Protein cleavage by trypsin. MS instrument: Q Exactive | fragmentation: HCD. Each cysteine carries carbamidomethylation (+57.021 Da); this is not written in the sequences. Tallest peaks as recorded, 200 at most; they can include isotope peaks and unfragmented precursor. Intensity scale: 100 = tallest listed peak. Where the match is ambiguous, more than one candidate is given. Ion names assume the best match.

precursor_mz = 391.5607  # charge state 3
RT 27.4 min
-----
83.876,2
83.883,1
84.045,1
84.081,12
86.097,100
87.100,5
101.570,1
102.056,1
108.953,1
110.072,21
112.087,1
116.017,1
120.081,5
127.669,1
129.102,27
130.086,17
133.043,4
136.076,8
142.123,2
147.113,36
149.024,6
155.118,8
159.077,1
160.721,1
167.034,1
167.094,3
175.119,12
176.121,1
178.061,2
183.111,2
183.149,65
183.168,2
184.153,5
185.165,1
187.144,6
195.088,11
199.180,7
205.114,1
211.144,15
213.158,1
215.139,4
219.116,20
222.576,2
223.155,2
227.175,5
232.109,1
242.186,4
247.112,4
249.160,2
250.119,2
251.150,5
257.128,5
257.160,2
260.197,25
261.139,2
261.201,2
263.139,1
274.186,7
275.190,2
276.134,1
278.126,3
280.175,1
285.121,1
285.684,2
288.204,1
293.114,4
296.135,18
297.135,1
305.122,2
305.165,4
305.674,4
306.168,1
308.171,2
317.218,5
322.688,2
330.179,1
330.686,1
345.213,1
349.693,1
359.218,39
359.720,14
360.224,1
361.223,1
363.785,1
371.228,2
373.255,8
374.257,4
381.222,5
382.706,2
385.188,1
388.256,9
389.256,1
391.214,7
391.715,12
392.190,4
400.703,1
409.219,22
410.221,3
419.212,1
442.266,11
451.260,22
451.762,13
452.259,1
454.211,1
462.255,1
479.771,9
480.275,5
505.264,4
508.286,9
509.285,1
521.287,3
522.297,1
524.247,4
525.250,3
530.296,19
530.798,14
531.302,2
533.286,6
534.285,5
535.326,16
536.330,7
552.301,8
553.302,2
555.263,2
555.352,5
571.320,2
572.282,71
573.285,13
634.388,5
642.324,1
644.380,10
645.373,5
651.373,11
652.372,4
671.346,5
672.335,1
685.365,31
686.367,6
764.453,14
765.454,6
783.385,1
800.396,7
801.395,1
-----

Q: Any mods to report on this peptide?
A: No modification to report.

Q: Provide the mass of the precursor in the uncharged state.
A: 1171.660 Da, i.e. (m/z − 1.00728) × 3.

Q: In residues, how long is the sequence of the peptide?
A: It has 10 residues.

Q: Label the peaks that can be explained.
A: 147.113 y1 +K, 260.197 y2 +L, 552.301 y4 +YE, 651.373 y5 +V, 764.453 y6 +L, 451.260 y7++ +H, 479.771 y8++ +G, 530.296 y9++ +T, 215.139 b2 +IT, 409.219 b4 +GH, 205.114 b4++, 129.102 y1-H2O, 130.086 y1-NH3, 242.186 y2-H2O, 371.228 y3-H2O, 521.287 y9-H2O++, 187.144 a2, 381.222 a4, 278.126 internal-TGH-H2O, 296.135 internal-TGH, 308.171 internal-GHL, 505.264 internal-LVYE, 84.045 E-H2O immonium, 84.081 K-NH3 immonium, 86.097 L/I immonium, 102.056 E immonium, 110.072 H immonium, 136.076 Y immonium, 87.100 L/I immonium iso1, 261.201 y2 iso1, 410.221 b4 iso1, 451.762 y7++ iso1, 480.275 y8++ iso1, 530.798 y9++ iso1, 531.302 y9++ iso2, 553.302 y4 iso1, 652.372 y5 iso1, 765.454 y6 iso1

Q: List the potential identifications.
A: ITGHLVYELK
Certainty: 0.99
Probable co-eluting peptide: M[Oxidation]VFAGLK (2+), giving 247.112 b2, 317.218 y3, 388.256 y4, 535.326 y5, 634.388 y6